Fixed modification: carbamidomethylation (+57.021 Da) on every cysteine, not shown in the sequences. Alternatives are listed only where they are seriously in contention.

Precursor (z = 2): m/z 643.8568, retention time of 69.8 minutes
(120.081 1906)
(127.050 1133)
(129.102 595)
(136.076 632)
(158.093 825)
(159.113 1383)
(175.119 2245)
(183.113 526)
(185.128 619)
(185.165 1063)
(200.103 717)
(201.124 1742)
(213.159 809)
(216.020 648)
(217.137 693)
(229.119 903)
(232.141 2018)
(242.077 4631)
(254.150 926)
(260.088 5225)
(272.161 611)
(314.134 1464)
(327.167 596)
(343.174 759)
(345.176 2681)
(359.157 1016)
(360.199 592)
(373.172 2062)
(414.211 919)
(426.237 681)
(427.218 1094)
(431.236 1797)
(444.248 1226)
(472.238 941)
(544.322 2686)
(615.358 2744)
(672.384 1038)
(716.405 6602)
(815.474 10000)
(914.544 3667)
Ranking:
  GSDLVVTAIAQGR (prob. 99%)
Calculated monoisotopic mass: 1285.6990 Da | Precursor mass error: +0.0 ppm | Matched intensity: 84% | Cleavages seen: 10 of 12 | Source protein: Glutamate synthase [NADPH] small chain (gltD, B4EXM6) | Position in protein: 442-454 | Species: Proteus mirabilis | Order not shown by the fragments: G1-D3
Assignments:
- 175.119: y1
- 232.141: y2
- 360.199: y3
- 431.236: y4
- 544.322: y5
- 615.358: y6
- 716.405: y7
- 815.474: y8
- 914.544: y9
- 260.088: b3
- 373.172: b4
- 472.238: b5
- 158.093: y1-NH3
- 343.174: y3-NH3
- 414.211: y4-NH3
- 127.050: b2-H2O
- 242.077: b3-H2O
- 345.176: a4
- 444.248: a5
- 183.113: int. VT-H2O
- 185.128: int. AI
- 185.165: int. LV-CO
- 200.103: int. AQ
- 201.124: int. VT
- 213.159: int. LV
- 229.119: int. DL
- 254.150: int. VTA-H2O
- 272.161: int. VTA

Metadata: Organisms in this study: Candida albicans and Proteus mirabilis HI4320. Conditions of this sample: strain: HI4320; medium: KBM cell culture medium; treatment: none (unconditioned medium); time: 5 h. The enzyme used for digestion was trypsin. What were the spectra measured on? Q Exactive HF.